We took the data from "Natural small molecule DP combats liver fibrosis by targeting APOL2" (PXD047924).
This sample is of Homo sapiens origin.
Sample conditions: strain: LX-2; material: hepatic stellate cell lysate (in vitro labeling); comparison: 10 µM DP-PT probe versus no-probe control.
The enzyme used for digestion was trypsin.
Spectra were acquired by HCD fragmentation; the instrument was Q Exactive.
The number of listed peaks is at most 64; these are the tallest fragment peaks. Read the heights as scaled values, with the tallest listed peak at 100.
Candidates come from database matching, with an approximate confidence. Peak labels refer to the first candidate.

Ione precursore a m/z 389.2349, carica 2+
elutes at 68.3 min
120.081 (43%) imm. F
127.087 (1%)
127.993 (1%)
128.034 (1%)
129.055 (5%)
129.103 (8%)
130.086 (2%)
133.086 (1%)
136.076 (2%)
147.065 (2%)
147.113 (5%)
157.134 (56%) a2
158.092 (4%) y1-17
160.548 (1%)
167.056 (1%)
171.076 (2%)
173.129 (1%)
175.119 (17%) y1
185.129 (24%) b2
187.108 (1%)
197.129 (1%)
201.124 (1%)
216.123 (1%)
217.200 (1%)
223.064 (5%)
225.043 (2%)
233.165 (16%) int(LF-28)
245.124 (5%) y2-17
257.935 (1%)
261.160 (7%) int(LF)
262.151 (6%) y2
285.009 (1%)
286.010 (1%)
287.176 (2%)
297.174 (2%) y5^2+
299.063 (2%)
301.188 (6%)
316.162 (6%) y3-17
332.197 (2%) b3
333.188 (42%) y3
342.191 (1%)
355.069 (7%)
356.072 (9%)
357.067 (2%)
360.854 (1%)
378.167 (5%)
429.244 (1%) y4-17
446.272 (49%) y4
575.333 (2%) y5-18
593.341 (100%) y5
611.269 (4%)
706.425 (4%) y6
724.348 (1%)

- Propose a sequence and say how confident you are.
  ALFLASR (0.99)

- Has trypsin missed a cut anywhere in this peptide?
  Missed cleavages: none.

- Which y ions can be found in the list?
  y1, y2, y3, y4, y5 and y6.

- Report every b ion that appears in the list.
  b2 and b3.

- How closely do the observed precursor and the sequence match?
  Error +1.0 ppm vs. calculated m/z 389.2345.